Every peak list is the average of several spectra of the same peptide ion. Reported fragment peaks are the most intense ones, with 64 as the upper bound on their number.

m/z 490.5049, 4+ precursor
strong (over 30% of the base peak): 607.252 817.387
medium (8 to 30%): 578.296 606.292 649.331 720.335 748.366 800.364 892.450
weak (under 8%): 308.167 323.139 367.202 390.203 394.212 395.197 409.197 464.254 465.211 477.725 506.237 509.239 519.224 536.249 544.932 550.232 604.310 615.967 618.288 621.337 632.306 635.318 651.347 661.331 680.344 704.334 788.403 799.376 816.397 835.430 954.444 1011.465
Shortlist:
#1 INVHGGAVSLGHPLGC(cam)SGAR 0.99
PTMs: carbamidomethylation on C16 | Intensity explained: 80% | Bonds covered: 14 of 19 | Order not shown by the fragments: N2-V3, S17-R20
Ions assigned:
308.167	internal LGH
323.139	internal HGGA
390.203	y4
395.197	internal SLGH
409.197	y8++
464.254	b4
477.725	y9++
506.237	y10++
544.932	y17+++
550.232	y5
578.296	b6
606.292	y12++
607.252	y6
615.967	y19+++
621.337	a7
632.306	b7-NH3
649.331	b7
720.335	y7
748.366	y16++
799.376	y8-H2O
800.364	y8-NH3
817.387	y8
835.430	b9
954.444	y9
1011.465	y10

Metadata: This one is from Zea mays. Method used for fragmentation: CID.